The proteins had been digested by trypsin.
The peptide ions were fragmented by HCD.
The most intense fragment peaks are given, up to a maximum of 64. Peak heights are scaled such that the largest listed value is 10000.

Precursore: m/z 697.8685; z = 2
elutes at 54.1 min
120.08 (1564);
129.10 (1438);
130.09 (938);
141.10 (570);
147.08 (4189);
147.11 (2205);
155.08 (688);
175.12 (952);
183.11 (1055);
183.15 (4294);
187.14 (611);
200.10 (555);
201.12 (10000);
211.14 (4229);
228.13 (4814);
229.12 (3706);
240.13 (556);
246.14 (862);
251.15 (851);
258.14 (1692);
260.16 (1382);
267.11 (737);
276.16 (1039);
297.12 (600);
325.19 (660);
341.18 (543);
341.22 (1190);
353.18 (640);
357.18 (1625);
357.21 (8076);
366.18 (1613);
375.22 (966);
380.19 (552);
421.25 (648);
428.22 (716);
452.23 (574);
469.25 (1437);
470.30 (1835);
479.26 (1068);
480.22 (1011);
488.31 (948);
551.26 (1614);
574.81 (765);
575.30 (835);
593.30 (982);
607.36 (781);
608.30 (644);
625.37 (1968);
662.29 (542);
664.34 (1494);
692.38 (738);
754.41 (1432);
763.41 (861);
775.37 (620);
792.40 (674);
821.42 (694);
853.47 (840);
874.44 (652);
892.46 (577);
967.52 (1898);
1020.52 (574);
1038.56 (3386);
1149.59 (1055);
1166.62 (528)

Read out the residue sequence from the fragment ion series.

The precursor is at m/z 697.8685, its charge is 2+, and its neutral mass is 1393.722 Da.

y series, C-terminal residue first, counted from water plus a proton (19.018):
y1 147.11: +128.09 = K
y2 276.16: +129.05 = a gap consistent with E
y3 375.22: +99.06 = V
y4 488.31: +113.09 = L/I
y5 625.37: +137.06 = H
y6 754.41: +129.04 = E
y7 853.47: +99.06 = V
y8 967.52: +114.05 = N
y9 1038.56: +71.04 = A
y10 1166.62: +128.06 = Q
Taking the last y ion from MH+ leaves 228.11 = a gap that could be D + L/I, or E + V, or M + P

Beginning at a proton (1.007), read the b ions from the N-terminus:
b2 229.12: +228.11 = a gap that could be D + L/I, or E + V, or M + P
b3 357.18: +128.06 = Q
b4 428.22: +71.04 = A
b? 1020.52: +592.30 = a stretch that the mass alone does not identify
Subtract the last b ion from the whole peptide (MH+, less water): 356.20 = a stretch that the mass alone does not identify

Putting the steps together: [gap 228.11]QANVEHLV[gap 129.05]K. This is not a full sequence. I and L are not distinguished.

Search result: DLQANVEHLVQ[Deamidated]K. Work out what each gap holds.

DL accounts for the 228.11 gap (calc. 228.111).
Q[Deamidated] accounts for the 129.05 gap (calc. 129.043).
Its calculated mass is 1393.720 Da, and the precursor gives 1393.722.

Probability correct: 99%
Fragment ions: y1 at 147.11, y2 at 276.16, y3 at 375.22, y4 at 488.31, y5 at 625.37, y6 at 754.41, y7 at 853.47, y8 at 967.52, y9 at 1038.56, y10 at 1166.62, b2 at 229.12, b3 at 357.18, b4 at 428.22, b9 at 1020.52, y1-H2O at 129.10, y1-NH3 at 130.09, y2-H2O at 258.14, y3-H2O at 357.21, y4-H2O at 470.30, y10-NH3 at 1149.59, y10-H2O++ at 574.81, y10-NH3++ at 575.30, a2 at 201.12, int(VEH) at 366.18, int(EHL) at 380.19, int(VEHL) at 479.26, int(NVEH) at 480.22